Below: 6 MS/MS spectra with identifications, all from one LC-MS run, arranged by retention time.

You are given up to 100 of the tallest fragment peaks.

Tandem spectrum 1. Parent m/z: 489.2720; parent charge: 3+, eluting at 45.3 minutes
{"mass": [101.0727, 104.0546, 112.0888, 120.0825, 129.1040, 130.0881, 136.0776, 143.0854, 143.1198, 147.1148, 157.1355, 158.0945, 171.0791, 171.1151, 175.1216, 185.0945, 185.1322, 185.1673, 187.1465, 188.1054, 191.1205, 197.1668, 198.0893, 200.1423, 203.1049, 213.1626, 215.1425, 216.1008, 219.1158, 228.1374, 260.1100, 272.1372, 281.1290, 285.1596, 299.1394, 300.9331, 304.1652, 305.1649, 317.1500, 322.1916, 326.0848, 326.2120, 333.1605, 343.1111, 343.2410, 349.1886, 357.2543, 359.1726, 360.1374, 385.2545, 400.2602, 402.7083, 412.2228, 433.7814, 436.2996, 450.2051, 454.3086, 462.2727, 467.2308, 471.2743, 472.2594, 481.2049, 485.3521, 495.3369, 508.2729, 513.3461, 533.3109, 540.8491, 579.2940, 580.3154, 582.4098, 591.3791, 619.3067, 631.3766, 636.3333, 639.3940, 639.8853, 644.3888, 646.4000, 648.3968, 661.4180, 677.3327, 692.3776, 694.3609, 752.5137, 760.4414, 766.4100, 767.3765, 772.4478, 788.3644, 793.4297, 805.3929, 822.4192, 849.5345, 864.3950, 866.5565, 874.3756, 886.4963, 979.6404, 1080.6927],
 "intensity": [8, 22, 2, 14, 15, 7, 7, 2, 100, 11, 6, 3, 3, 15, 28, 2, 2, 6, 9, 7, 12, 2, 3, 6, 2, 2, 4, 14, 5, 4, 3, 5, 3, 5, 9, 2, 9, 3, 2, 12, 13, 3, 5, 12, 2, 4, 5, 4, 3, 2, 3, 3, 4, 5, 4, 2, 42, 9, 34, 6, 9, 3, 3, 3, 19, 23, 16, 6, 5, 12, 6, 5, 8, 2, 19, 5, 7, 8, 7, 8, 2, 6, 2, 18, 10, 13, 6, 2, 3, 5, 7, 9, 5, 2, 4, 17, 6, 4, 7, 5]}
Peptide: KTLGLMQNLYER (confidence 0.99)
Calculated mass: 1464.7759 Da
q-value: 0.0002
Protein's organism: Carnobacterium maltaromaticum
Explained peaks: 175.12 -> y1 +R; 304.17 -> y2 +E; 467.23 -> y3 +Y; 580.32 -> y4 +L; 694.36 -> y5 +N; 822.42 -> y6 +Q; 343.24 -> b3 +KTL; 400.26 -> b4 +G; 513.35 -> b5 +L; 644.39 -> b6 +M; 772.45 -> b7 +Q; 886.50 -> b8 +N; 158.09 -> y1-NH3; 450.21 -> y3-NH3; 677.33 -> y5-NH3; 805.39 -> y6-NH3; 402.71 -> y6-H2O 2+; 326.21 -> b3-NH3; 495.34 -> b5-H2O; 485.35 -> a5; 101.07 -> Q immonium; 104.05 -> M immonium; 112.09 -> R-NH3 immonium; 136.08 -> Y immonium

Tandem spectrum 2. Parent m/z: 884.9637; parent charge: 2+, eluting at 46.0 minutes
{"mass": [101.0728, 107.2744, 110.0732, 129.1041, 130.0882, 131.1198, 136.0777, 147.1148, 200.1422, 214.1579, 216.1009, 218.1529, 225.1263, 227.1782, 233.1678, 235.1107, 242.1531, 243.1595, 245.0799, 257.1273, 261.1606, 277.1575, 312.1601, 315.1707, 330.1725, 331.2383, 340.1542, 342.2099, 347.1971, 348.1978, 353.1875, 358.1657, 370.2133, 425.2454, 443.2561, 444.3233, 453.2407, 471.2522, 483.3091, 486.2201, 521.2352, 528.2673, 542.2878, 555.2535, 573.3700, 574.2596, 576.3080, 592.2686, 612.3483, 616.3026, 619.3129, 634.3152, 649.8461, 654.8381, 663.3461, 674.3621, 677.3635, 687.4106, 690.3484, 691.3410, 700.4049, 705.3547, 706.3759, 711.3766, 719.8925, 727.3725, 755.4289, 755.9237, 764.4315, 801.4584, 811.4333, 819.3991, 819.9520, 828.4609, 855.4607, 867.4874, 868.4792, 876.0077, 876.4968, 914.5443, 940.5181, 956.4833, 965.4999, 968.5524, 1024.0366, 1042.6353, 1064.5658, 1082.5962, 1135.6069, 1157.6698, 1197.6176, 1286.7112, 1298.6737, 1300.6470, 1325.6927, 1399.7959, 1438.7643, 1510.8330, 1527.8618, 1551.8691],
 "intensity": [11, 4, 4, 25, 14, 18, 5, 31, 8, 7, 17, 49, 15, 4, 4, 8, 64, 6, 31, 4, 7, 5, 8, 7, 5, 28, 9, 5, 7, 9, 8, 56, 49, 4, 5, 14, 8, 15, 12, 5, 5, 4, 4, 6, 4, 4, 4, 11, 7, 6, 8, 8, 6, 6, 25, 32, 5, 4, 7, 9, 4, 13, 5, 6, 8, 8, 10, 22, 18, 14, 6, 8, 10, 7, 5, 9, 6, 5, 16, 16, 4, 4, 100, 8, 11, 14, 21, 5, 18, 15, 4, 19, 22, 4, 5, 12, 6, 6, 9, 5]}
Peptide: EDIIYAVPGHPMVAEK (confidence 0.90) / EDIIYAVPGHPMVEAK (confidence 0.05)
Calculated mass: 1767.8866 Da
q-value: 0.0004
Protein's organism: Carnobacterium maltaromaticum
Explained peaks for the leading candidate: 147.11 -> y1 +K; 347.20 -> y3 +AE; 674.36 -> y6 +PMV; 965.50 -> y9 +PGH; 1064.57 -> y10 +V; 1135.61 -> y11 +A; 1298.67 -> y12 +Y; 649.85 -> y12 2+; 706.38 -> y13 2+ +I; 245.08 -> b2 +ED; 358.17 -> b3 +I; 471.25 -> b4 +I; 634.32 -> b5 +Y; 705.35 -> b6 +A; 129.10 -> y1-H2O; 130.09 -> y1-NH3; 811.43 -> y15-H2O 2+; 340.15 -> b3-H2O; 453.24 -> b4-H2O; 616.30 -> b5-H2O; 330.17 -> a3; 443.26 -> a4; 677.36 -> a6; 348.20 -> internal IYA; 619.31 -> internal PGHPMV; 110.07 -> H immonium; 136.08 -> Y immonium
Apparently also in the isolation window: LQQLEDKLNNELLAK [z=2] - 218.15 -> y2; 242.15 -> b2; 331.24 -> y3; 370.21 -> b3; 444.32 -> y4; 573.37 -> y5; 687.41 -> y6; 727.37 -> b6; 801.46 -> y7; 914.54 -> y8; 968.55 -> b8; 1042.64 -> y9; 1082.60 -> b9; 1157.67 -> y10; 1286.71 -> y11; 1325.69 -> b11; 1399.80 -> y12; 1438.76 -> b12; 1527.86 -> y13

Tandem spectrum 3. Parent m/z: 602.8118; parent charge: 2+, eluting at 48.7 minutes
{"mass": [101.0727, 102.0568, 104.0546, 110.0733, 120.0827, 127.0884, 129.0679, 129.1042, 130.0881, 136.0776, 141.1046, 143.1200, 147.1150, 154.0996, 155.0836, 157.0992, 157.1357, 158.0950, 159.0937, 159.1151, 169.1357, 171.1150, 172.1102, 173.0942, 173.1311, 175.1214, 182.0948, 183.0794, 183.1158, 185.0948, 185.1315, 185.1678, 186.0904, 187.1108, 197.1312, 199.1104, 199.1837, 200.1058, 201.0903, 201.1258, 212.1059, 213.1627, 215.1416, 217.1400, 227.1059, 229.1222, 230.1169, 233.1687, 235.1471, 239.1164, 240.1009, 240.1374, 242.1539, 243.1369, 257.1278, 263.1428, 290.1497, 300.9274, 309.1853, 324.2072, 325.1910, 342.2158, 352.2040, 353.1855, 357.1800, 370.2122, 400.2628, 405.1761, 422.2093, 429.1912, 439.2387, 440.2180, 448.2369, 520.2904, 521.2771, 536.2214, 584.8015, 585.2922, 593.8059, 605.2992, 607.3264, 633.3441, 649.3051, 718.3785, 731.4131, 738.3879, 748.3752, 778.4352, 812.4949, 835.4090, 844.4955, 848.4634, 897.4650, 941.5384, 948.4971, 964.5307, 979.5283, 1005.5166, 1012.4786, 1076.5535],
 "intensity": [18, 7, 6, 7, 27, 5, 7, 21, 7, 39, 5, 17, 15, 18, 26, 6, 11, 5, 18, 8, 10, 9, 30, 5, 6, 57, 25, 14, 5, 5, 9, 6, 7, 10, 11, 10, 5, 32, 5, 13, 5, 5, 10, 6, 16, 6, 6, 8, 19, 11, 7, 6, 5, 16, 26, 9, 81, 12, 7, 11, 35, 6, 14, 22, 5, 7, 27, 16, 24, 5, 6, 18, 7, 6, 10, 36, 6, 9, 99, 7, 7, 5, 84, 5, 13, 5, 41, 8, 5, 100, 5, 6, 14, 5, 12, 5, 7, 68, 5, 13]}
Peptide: QAGLSVLMDDR (confidence 0.99)
Calculated mass: 1203.5918 Da
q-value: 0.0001
Protein's organism: Carnobacterium maltaromaticum
Explained peaks: 175.12 -> y1 +R; 290.15 -> y2 +D; 405.18 -> y3 +D; 536.22 -> y4 +M; 649.31 -> y5 +L; 748.38 -> y6 +V; 835.41 -> y7 +S; 948.50 -> y8 +L; 1005.52 -> y9 +G; 1076.55 -> y10 +A; 200.11 -> b2 +QA; 257.13 -> b3 +G; 370.21 -> b4 +L; 158.10 -> y1-NH3; 182.09 -> b2-H2O; 183.08 -> b2-NH3; 239.12 -> b3-H2O; 240.10 -> b3-NH3; 352.20 -> b4-H2O; 353.19 -> b4-NH3; 439.24 -> b5-H2O; 440.22 -> b5-NH3; 897.47 -> b9-H2O; 101.07 -> a1; 172.11 -> a2; 342.22 -> a4; 593.81 -> precursor-H2O 2+; 129.07 -> internal AG; 143.12 -> internal GL-CO; 159.12 -> internal SV-CO; 171.12 -> internal GL; 173.13 -> internal LS-CO; 183.12 -> internal LS-H2O; 185.17 -> internal VL-CO; 187.11 -> internal SV; 201.13 -> internal LS; 213.16 -> internal VL; 242.15 -> internal AGL; 104.05 -> M immonium

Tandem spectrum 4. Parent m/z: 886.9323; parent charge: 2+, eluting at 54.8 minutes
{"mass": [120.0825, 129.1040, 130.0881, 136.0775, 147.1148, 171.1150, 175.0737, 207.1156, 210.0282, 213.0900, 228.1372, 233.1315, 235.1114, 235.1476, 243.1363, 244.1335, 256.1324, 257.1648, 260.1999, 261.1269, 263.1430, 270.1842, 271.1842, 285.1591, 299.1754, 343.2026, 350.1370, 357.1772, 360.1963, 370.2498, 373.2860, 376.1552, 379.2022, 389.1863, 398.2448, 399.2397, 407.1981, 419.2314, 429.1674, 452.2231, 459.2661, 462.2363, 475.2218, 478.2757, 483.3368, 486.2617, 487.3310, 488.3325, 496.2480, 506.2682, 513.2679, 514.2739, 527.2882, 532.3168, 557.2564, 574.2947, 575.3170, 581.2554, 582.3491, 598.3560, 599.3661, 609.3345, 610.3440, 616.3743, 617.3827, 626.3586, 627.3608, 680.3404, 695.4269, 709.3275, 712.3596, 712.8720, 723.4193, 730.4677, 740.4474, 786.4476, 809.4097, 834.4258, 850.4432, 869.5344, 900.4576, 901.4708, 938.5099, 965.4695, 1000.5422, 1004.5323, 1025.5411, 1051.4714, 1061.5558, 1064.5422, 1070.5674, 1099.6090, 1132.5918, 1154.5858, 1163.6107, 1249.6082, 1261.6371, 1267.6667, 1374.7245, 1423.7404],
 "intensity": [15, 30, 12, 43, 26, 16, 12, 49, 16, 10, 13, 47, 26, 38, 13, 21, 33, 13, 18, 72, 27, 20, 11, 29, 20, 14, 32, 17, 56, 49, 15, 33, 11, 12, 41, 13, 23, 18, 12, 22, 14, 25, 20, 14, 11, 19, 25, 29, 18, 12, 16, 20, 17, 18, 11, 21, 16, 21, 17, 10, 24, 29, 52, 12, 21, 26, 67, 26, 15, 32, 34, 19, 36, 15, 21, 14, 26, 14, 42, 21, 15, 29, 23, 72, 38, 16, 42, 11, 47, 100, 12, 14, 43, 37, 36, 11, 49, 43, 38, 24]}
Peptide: SFDPYVVDGLVESM[+15.9949]AK (confidence 0.90)
Calculated mass: 1771.8339 Da
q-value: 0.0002
Protein's organism: Carnobacterium maltaromaticum
Explained peaks: 147.11 -> y1 +K; 452.22 -> y4 +SM[+15.9949]A; 680.34 -> y6 +VE; 850.44 -> y8 +GL; 965.47 -> y9 +D; 1064.54 -> y10 +V; 1163.61 -> y11 +V; 1423.74 -> y13 +PY; 712.36 -> y13 2+; 235.11 -> b2 +SF; 350.14 -> b3 +D; 709.33 -> b6 +PYV; 129.10 -> y1-H2O; 130.09 -> y1-NH3; 786.45 -> y8-CH4SO; 901.47 -> y9-CH4SO; 1000.54 -> y10-CH4SO; 1099.61 -> y11-CH4SO; 834.43 -> y15-H2O 2+; 207.12 -> a2; 270.18 -> internal GLV; 360.20 -> internal PYV; 376.16 -> internal DPY; 459.27 -> internal PYVV; 475.22 -> internal DPYV; 574.29 -> internal PYVVD; 120.08 -> F immonium; 136.08 -> Y immonium
Apparently also in the isolation window: VYSGVLESGSYVLNASK [z=2] - 263.14 -> b2; 407.20 -> b4; 419.23 -> y4; 506.27 -> b5; 532.32 -> y5; 938.51 -> y9; 1025.54 -> y10; 1154.59 -> y11; 1267.67 -> y12

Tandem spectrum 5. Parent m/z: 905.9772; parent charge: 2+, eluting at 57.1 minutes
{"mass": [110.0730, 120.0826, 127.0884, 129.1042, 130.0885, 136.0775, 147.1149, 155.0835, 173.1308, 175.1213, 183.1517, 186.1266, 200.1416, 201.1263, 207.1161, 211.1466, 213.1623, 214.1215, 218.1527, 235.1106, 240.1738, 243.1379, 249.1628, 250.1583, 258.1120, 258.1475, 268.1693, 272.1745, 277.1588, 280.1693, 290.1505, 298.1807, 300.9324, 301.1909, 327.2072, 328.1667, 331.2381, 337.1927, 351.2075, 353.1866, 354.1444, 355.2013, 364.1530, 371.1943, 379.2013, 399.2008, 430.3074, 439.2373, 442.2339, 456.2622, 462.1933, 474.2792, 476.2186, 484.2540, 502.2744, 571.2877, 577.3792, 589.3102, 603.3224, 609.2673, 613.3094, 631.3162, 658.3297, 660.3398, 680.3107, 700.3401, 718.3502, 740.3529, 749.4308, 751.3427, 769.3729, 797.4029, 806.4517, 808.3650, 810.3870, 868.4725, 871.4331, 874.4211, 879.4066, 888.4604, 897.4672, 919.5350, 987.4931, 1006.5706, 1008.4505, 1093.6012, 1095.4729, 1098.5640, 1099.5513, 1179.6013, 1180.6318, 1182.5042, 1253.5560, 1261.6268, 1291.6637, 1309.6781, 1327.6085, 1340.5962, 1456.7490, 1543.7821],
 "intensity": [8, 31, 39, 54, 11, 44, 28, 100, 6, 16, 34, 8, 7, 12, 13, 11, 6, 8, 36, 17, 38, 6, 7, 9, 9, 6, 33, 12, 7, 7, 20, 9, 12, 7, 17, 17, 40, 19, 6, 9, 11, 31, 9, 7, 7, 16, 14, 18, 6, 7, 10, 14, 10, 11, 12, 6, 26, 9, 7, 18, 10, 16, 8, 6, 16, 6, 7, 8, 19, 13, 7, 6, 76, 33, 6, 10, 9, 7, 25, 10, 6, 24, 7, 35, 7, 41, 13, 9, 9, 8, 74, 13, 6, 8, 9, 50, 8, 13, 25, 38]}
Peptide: GPISFESSSIGGDFVIAK (confidence 0.99)
Calculated mass: 1809.9149 Da
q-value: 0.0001
Protein's organism: Carnobacterium maltaromaticum
Explained peaks: 147.11 -> y1 +K; 218.15 -> y2 +A; 331.24 -> y3 +I; 430.31 -> y4 +V; 577.38 -> y5 +F; 749.43 -> y7 +GD; 806.45 -> y8 +G; 919.54 -> y9 +I; 1006.57 -> y10 +S; 1093.60 -> y11 +S; 1180.63 -> y12 +S; 1309.68 -> y13 +E; 1456.75 -> y14 +F; 1543.78 -> y15 +S; 155.08 -> b2 +GP; 268.17 -> b3 +I; 355.20 -> b4 +S; 502.27 -> b5 +F; 631.32 -> b6 +E; 718.35 -> b7 +S; 129.10 -> y1-H2O; 130.09 -> y1-NH3; 200.14 -> y2-H2O; 201.13 -> y2-NH3; 1291.66 -> y13-H2O; 250.16 -> b3-H2O; 337.19 -> b4-H2O; 613.31 -> b6-H2O; 700.34 -> b7-H2O; 987.49 -> b10-H2O; 127.09 -> a2; 240.17 -> a3; 327.21 -> a4; 474.28 -> a5; 603.32 -> a6; 897.47 -> precursor-NH3 2+; 183.15 -> internal PI-CO; 207.12 -> internal SF-CO; 211.15 -> internal PI; 213.16 -> internal VI; 235.11 -> internal SF; 258.15 -> internal SIG; 280.17 -> internal PIS-H2O; 298.18 -> internal PIS; 364.15 -> internal SFE; 120.08 -> F immonium

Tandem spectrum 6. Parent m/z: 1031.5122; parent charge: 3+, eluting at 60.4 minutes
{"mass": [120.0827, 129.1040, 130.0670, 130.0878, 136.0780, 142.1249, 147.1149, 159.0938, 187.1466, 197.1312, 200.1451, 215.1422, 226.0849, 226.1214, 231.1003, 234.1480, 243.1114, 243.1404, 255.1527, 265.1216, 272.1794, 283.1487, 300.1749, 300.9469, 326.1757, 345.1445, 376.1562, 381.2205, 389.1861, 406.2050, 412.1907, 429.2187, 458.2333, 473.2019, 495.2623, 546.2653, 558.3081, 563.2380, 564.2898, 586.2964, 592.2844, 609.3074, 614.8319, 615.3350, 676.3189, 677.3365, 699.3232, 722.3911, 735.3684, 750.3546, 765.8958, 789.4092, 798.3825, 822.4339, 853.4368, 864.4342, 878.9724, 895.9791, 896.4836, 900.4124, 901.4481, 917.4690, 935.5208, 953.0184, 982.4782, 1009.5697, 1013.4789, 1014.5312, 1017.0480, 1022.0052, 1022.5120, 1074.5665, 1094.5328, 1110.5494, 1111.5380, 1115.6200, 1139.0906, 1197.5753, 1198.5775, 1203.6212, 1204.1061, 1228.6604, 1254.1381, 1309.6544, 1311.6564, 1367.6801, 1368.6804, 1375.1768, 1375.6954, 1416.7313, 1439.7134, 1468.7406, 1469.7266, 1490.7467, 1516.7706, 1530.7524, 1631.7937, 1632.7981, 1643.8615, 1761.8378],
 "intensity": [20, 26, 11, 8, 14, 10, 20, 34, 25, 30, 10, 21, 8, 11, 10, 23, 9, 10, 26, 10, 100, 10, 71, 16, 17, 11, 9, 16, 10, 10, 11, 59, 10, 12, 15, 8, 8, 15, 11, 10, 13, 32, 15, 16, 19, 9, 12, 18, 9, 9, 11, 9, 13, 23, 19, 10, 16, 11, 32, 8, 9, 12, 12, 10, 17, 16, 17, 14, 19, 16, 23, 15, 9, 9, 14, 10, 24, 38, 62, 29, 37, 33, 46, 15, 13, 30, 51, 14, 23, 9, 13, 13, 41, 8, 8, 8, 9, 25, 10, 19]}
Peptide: ITENQTEEDYLILNWDQEELRELAK (confidence 0.90)
Calculated mass: 3091.4986 Da
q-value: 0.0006
Protein's organism: Carnobacterium maltaromaticum
Explained peaks: 147.11 -> y1 +K; 1115.62 -> y9; 558.31 -> y9 2+; 1416.73 -> y11 +WD; 765.90 -> y12 2+ +N; 1643.86 -> y13 +L; 822.43 -> y13 2+; 878.97 -> y14 2+ +I; 935.52 -> y15 2+ +L; 1017.05 -> y16 2+ +Y; 1074.57 -> y17 2+ +D; 1139.09 -> y18 2+ +E; 1203.62 -> y19 2+ +E; 1254.14 -> y20 2+ +T; 1375.18 -> y22 2+ +NQ; 1439.71 -> y23 2+ +E; 215.14 -> b2 +IT; 458.23 -> b4 +EN; 586.30 -> b5 +Q; 129.10 -> y1-H2O; 130.09 -> y1-NH3; 1309.65 -> y21-NH3 2+; 197.13 -> b2-H2O; 326.18 -> b3-H2O; 187.15 -> a2; 345.14 -> internal TEN; 473.20 -> internal TENQ; 136.08 -> Y immonium; 159.09 -> W immonium

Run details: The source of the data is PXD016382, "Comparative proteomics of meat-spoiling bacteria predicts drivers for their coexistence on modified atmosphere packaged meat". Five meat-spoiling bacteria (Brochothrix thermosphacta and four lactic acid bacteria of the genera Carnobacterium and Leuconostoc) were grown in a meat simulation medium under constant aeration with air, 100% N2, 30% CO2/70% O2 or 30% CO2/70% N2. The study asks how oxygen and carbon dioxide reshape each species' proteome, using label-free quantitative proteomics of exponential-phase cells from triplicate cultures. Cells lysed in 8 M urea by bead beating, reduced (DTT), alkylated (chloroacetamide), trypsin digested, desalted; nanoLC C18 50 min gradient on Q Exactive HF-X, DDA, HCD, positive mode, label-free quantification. Enzyme used for proteolysis: trypsin. Instrument and fragmentation method: Q Exactive HF-X, HCD.